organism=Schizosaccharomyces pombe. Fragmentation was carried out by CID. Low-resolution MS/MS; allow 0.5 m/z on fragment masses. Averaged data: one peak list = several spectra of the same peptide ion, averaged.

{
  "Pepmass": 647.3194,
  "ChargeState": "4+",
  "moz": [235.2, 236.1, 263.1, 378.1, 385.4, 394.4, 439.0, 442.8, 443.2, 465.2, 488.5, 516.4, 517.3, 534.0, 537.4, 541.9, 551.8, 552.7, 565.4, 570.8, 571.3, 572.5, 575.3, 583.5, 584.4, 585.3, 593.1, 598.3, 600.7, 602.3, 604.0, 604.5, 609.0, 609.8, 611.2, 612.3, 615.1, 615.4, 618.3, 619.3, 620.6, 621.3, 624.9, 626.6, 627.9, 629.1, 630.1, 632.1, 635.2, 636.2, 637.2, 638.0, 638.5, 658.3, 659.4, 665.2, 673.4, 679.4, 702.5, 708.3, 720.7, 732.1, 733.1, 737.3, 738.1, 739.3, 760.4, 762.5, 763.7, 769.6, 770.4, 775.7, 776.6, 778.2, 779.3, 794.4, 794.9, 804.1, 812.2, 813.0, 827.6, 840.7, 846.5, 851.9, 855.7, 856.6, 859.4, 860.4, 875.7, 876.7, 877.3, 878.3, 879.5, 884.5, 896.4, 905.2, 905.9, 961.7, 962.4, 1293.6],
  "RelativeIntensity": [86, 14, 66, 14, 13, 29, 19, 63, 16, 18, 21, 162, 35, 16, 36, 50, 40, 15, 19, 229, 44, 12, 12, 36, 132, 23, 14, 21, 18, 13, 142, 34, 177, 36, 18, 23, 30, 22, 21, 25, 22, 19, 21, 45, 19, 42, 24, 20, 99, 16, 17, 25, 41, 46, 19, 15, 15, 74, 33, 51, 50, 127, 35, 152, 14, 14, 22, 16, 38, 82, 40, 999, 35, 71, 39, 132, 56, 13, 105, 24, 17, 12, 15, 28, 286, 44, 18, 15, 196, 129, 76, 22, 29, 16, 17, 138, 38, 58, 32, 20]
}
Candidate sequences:
#1 DFDSSLLVSC(cam)FVNAFPHIPQHR (99%)
Mods: carbamidomethylation on C10
Chemical formula: C117H172N32O33S
Monoisotopic mass: 2585.2485 Da
Cleavages seen: 10 of 21
Source protein: U3 small nucleolar RNA-associated protein 10 (utp10, O60179)
Residues: 937-958
Species: Schizosaccharomyces pombe
Stretches of unproven order: D1-F2, S4-L7, N13-A14, P16-R22
Identified fragments: 775.7 (y20+++), 855.7 (y14++), 570.8 (y14+++), 609.0 (y10++), 516.4 (y8++), 737.3 (y19+++), 604.0 (y15+++), 905.2 (y15++), 732.1 (y12++), 812.2 (y13++), 235.2 (a2), 877.3 (b8), 263.1 (b2), 658.3 (y11++), 851.9 (b15++), 878.3 (b8 M+1)